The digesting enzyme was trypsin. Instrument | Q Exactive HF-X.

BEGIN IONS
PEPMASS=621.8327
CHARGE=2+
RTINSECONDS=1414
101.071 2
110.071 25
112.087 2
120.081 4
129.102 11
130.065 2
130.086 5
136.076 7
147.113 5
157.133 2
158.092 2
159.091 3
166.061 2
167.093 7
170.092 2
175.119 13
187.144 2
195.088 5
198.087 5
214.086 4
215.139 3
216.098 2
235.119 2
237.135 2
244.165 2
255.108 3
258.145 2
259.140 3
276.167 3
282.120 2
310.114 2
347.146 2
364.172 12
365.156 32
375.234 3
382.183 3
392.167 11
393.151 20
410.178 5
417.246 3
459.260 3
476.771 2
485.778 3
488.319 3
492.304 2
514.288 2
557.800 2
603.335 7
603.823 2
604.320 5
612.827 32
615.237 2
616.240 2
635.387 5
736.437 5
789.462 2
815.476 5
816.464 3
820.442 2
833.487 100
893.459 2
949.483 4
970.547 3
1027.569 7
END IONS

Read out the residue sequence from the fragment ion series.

The precursor at m/z 621.8327, charge 2+, has a neutral mass of 1241.651 Da.

y series read C-terminus first; origin at water plus a proton (19.018):
y1 175.119: +156.101 = R
y2 276.167: +101.048 = T
y3 375.234: +99.067 = V
y4 488.319: +113.085 = L/I
y5 635.387: +147.068 = F
y6 736.437: +101.050 = T
y7 833.487: +97.050 = P
y8 970.547: +137.060 = H
y9 1027.569: +57.022 = G
End of the y ladder to MH+: 215.09 = perhaps N + T, or Q + S (order unknown)

b ladder from the N-terminus, baseline proton = 1.007:
b2 216.098: +215.091 = perhaps N + T, or Q + S (order unknown)
b4 410.178: +194.080 = perhaps G + H (order unknown)

From these steps alone: [215.091]GHPTFLVTR. Mass does not tell L from I, so L stands for either.

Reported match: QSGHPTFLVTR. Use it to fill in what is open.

- QS: calculated 215.091, observed 215.091
Calculated mass 1241.652 Da; observed 1241.651 Da.

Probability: 0.99
Ion assignments:
y7: 833.49
prec-H2O^2: 612.83
immonium H: 110.07
b4-NH3: 393.15
y1: 175.12
b4-H2O: 392.17
GH-CO internal: 167.09
y9: 1027.57
b2-H2O: 198.09
y7-H2O: 815.48
y6: 736.44
b4: 410.18
y5: 635.39
GH internal: 195.09
immonium F: 120.08
b9-H2O: 949.48
y4: 488.32
y2: 276.17
a4: 382.18
y2-NH3: 259.14
y8: 970.55
y7-NH3: 816.46
b3-H2O: 255.11
y3: 375.23
y8^2: 485.78
y7^2: 417.25
PTFL internal: 459.26
y10^2: 557.80
y8-H2O^2: 476.77
b2: 216.10
y9^2: 514.29
SGH internal: 282.12
y1-NH3: 158.09
immonium R-NH3: 112.09
HP internal: 235.12
a1: 101.07